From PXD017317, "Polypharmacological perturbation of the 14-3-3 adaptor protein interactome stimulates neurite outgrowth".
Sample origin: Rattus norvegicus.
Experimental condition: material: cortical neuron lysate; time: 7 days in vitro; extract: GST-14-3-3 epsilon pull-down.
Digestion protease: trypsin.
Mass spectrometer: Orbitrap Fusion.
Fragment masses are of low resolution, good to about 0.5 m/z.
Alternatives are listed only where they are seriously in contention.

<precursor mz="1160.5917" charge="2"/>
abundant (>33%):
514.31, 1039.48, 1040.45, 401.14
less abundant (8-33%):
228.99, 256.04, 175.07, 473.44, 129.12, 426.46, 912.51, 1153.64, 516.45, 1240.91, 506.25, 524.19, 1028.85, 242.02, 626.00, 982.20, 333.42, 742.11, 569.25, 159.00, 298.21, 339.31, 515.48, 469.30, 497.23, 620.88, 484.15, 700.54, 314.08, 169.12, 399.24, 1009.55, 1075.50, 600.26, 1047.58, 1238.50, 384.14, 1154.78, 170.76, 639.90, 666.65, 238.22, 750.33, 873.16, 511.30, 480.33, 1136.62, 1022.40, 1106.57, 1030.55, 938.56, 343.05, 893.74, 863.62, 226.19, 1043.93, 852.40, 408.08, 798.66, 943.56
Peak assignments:
m/z 175.07: y1+ +R
m/z 401.14: y3+ +PE
m/z 514.31: y4+ +I
m/z 700.54: y6+ +AD
m/z 1039.48: y9+ +PNK
m/z 1153.64: y10+ +N
m/z 620.88: y11++ +S
m/z 742.11: y14++ +GNA
m/z 798.66: y15++ +L
m/z 912.51: y17++ +PM
m/z 1075.50: y21++
m/z 242.02: b3+ +GIA
m/z 339.31: b4+ +P
m/z 497.23: b6+ +AS
m/z 1009.55: b11+
m/z 384.14: y3-NH3+
m/z 1022.40: y9-NH3+
m/z 1136.62: y10-NH3+
m/z 469.30: a6+
m/z 515.48: y4+ iso1
m/z 1154.78: y10+ iso1
Suggested sequence: GIAPASPMLGNASNPNKADIPER
Probability correct: 0.99
Mods: none
Elemental formula: C98H162N30O33S
Precursor mass error: +2.0 ppm
Observed mass: 2319.169 Da